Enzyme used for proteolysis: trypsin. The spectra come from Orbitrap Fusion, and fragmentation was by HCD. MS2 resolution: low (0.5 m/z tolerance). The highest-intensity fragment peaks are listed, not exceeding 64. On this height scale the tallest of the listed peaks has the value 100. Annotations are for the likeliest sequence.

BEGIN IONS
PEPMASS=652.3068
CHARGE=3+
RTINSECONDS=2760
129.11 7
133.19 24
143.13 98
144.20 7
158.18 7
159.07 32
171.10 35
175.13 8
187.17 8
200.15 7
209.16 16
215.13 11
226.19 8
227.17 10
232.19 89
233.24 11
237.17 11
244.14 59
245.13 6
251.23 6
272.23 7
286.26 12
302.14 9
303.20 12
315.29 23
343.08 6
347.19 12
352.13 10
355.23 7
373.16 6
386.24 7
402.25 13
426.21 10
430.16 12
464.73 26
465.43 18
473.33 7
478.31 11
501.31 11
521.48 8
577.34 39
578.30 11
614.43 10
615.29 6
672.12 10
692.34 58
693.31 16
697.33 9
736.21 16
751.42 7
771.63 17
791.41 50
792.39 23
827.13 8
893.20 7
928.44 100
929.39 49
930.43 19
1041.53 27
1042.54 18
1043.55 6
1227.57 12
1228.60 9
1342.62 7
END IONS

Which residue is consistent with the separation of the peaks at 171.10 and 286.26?
Spacing 115.16 -> aspartate (D), residue mass 115.03.

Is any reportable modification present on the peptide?
No reportable modification.

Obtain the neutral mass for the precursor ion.
Applying (m/z − 1.00728) × 3 yields 1953.899 Da.

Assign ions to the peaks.
175.13 = y(1)+ +R | 232.19 = y(2)+ +G | 347.19 = y(3)+ +D | 478.31 = y(4)+ +M | 577.34 = y(5)+ +V | 692.34 = y(6)+ +D | 791.41 = y(7)+ +V | 928.44 = y(8)+ +H | 464.73 = y(8)++ | 1041.53 = y(9)+ +I | 521.48 = y(9)++ | 1227.57 = y(10)+ +W | 614.43 = y(10)++ | 1342.62 = y(11)+ +D | 672.12 = y(11)++ | 736.21 = y(13)++ +GA | 771.63 = y(14)++ +A | 893.20 = y(16)++ +DQ | 171.10 = b(2)+ +AV | 286.26 = b(3)+ +D | 158.18 = y(1)-NH3+ | 215.13 = y(2)-NH3+ | 143.13 = a(2)+ | 386.24 = a(4)+ | 159.07 = immonium W | 578.30 = y(5)+ iso1 | 693.31 = y(6)+ iso1 | 792.39 = y(7)+ iso1 | 929.39 = y(8)+ iso1 | 1042.54 = y(9)+ iso1 | 1228.60 = y(10)+ iso1

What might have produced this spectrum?
AVDQAGADWIHVDVMDGR [99%]

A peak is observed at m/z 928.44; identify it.
The peak at m/z 928.44 comes from y(8)+, that is, the last 8 residues (HVDVMDGR), charge 1+.

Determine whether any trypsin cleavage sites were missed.
Count: 0.